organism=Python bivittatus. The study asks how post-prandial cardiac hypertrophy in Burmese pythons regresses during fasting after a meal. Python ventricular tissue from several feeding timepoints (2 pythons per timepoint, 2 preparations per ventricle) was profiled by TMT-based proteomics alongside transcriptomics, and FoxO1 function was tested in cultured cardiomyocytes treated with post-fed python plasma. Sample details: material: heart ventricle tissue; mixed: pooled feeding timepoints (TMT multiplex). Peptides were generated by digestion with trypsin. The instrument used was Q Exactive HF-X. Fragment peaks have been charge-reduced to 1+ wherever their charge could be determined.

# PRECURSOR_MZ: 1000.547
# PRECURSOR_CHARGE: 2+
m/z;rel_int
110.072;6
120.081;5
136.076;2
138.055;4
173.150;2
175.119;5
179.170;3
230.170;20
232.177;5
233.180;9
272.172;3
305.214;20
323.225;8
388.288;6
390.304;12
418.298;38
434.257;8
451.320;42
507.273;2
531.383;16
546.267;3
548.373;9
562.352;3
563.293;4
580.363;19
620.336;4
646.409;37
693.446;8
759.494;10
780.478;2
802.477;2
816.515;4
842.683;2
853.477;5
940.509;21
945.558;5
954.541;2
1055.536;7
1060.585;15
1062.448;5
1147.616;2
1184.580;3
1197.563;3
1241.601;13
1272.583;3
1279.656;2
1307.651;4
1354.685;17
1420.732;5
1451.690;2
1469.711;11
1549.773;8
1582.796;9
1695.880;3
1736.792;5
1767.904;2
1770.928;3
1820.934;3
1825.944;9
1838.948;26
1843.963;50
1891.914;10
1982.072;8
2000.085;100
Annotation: 2000.085: precursor | 451.320: y1 | 418.298: b1 | 646.409: b3 | 940.509: y5 | 305.214: whole tag | 580.363: y2 | 1354.685: y9 | 531.383: b2 | 1060.585: b7 | 1241.601: y8 | 390.304: a1 | 1469.711: y10 | 759.494: b4 | 1582.796: y11 | 693.446: y3 | 1549.773: b11 | 1055.536: y6 | 945.558: b6 | 1420.732: b10 | 853.477: y4 | 1307.651: b9 | 816.515: b5 | 1184.580: y7 | 562.352: y2-H2O | 1147.616: b8 | 1451.690: y10-H2O | 1279.656: a9
Top candidate: (tmtpro)-LIDLGEDSC(cam)LEK(tmtpro)
Confidence: secure
Modified residues: a TMTpro tag on the N-terminus, carbamidomethylation on C9 and a TMTpro tag on K12; Chemical formula: C74[13C]14H148N16[15N]4O29S; Monoisotopic mass: 1999.0793 Da; Share of listed intensity explained: 64%; Protein: Inositol polyphosphate 5-phosphatase OCRL (OCRL, A0A9F2NH17); Position in protein: 704-715; Organism: Python bivittatus; Measured neutral mass: 1999.079 Da